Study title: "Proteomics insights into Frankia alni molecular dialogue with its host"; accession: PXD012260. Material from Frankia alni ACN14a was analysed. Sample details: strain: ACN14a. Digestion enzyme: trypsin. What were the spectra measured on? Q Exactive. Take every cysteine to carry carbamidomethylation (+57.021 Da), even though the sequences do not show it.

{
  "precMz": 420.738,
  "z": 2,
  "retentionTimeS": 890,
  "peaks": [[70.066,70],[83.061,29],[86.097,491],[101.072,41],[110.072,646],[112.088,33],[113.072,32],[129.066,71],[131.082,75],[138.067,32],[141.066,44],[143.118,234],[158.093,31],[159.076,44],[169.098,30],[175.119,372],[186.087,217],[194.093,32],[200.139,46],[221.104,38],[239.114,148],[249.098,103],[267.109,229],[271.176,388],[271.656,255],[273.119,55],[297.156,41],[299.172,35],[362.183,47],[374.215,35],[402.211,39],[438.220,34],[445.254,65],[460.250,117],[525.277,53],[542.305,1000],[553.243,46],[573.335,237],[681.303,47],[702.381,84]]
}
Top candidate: AGGIPAQAR
Est. probability: 99%
Elemental formula: C35H61N13O11
Theoretical neutral mass: 839.4613 Da
Cleavages seen: 6 of 8
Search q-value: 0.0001
Protein: Methyltransferase (FRAAL3003, Q0RLF7)
Protein positions: 233-241
Matched peaks: 70.066 Imm-P; 86.097 Imm-L/I; 101.072 a(2); 112.088 Imm-R-NH3; 129.066 b(2); 158.093 a(3); 169.098 internal PA; 175.119 y(1); 186.087 b(3); 271.176 a(4); 271.656 y(5)²⁺; 297.156 internal PAQ; 299.172 b(4); 374.215 y(3); 445.254 y(4); 525.277 y(5)-NH3; 542.305 y(5)